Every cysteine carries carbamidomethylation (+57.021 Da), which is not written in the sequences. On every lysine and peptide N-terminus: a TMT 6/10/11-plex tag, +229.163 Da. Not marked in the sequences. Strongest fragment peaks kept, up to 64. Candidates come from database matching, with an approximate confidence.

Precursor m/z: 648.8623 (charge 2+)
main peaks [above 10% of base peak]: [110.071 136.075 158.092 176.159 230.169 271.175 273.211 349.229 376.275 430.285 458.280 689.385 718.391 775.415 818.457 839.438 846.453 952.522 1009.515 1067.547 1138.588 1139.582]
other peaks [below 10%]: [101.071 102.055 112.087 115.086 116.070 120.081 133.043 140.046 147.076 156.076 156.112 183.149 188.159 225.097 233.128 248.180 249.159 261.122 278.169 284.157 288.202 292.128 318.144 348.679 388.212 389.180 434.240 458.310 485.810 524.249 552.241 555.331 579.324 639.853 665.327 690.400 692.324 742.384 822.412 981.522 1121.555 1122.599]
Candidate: DLPYGAYIR
Match confidence: confident
PTMs: only the fixed ones | Precursor mass error: +1.8 ppm | Matched intensity: 55% | Bonds covered: 8 of 8 | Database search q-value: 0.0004 | Source protein: Sushi domain-containing protein (NEMVEDRAFT_v1g212775, A7SIG7) | Protein's organism: Nematostella vectensis | Measured neutral mass: 1295.710 Da | Order not shown by the fragments: none
Peak annotations:
* 288.202 = y2 +IR
* 579.324 = y5 +GAY
* 742.384 = y6 +Y
* 839.438 = y7 +P
* 952.522 = y8 +L
* 458.280 = b2 +DL
* 555.331 = b3 +P
* 718.391 = b4 +Y
* 775.415 = b5 +G
* 846.453 = b6 +A
* 1009.515 = b7 +Y
* 1122.599 = b8 +I
* 158.092 = y1-NH3
* 271.175 = y2-NH3
* 434.240 = y3-NH3
* 822.412 = y7-NH3
* 430.285 = a2
* 690.400 = a4
* 818.457 = a6
* 981.522 = a7
* 639.853 = p-H2O 2+
* 233.128 = internal PY-CO
* 261.122 = internal PY
* 292.128 = internal YGA
* 318.144 = internal PYG
* 389.180 = internal PYGA
* 552.241 = internal PYGAY
* 665.327 = internal PYGAYI
* 112.087 = imm. R-NH3
* 136.075 = imm. Y
* 230.169 = tag ion

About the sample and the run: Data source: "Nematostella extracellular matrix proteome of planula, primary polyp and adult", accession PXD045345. Sample source (organism): Nematostella vectensis. Sample conditions: material: decellularized mesoglea (extracellular matrix). The proteins underwent trypsin digestion. The mass spectrometer used for acquisition was Q Exactive.